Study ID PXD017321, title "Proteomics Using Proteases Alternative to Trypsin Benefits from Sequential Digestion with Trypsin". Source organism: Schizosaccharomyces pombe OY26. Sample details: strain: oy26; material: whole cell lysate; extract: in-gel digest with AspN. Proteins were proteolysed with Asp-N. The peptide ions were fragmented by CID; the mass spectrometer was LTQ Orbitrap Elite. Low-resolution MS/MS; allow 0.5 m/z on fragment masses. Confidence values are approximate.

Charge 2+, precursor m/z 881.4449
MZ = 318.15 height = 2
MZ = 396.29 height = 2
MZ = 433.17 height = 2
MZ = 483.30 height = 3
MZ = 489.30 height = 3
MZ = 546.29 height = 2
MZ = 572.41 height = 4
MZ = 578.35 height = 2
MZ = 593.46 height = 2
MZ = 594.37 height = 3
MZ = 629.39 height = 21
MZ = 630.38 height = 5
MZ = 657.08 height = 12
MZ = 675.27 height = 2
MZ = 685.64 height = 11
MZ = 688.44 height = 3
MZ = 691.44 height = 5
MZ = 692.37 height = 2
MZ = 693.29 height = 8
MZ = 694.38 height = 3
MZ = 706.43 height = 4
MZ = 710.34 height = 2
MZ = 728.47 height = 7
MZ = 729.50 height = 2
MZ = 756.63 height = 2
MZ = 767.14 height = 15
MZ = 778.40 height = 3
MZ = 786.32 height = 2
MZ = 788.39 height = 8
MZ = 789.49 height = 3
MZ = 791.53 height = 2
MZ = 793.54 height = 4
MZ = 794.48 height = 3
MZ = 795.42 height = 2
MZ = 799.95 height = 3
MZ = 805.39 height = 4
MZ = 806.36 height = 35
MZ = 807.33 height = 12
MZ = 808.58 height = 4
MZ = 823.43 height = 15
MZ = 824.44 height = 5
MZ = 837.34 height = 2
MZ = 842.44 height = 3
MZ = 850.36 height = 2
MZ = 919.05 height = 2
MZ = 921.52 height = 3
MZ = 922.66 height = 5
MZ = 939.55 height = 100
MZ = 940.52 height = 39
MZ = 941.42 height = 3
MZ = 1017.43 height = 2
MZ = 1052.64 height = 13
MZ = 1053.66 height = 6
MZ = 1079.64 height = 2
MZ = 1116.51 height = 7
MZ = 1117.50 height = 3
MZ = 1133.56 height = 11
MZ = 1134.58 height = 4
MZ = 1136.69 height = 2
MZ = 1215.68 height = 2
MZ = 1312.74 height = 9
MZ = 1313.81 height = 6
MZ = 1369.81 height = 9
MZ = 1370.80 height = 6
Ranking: {"DNYGPYLPNVGPKISGA": 0.99}
Formula: C80H120N20O25
Matched intensity: 80%
Backbone bonds with an ion: 9 of 16
From protein: Ornithine aminotransferase car2 (car2, Q9P7L5)
Location: 168-184
What each peak is: 433.17 [b4-NH3]; 572.41 [y6]; 629.39 [y7]; 630.38 [y7 isotope]; 657.08 [y13^2+]; 685.64 [y14^2+]; 693.29 [b6-NH3]; 694.38 [b6-NH3 isotope]; 710.34 [b6]; 728.47 [y8]; 729.50 [y8 isotope]; 767.14 [y15^2+]; 805.39 [b7-H2O]; 806.36 [b7-NH3]; 807.33 [b7-NH3 isotope]; 823.43 [b7]; 842.44 [y9]; 921.52 [y10-H2O]; 939.55 [y10]; 940.52 [y10 isotope]; 1017.43 [b9-NH3]; 1052.64 [y11]; 1053.66 [y11 isotope]; 1116.51 [b10-NH3]; 1117.50 [b10-NH3 isotope]; 1133.56 [b10]; 1134.58 [b10 isotope]; 1312.74 [y13]; 1313.81 [y13 isotope]; 1369.81 [y14]; 1370.80 [y14 isotope]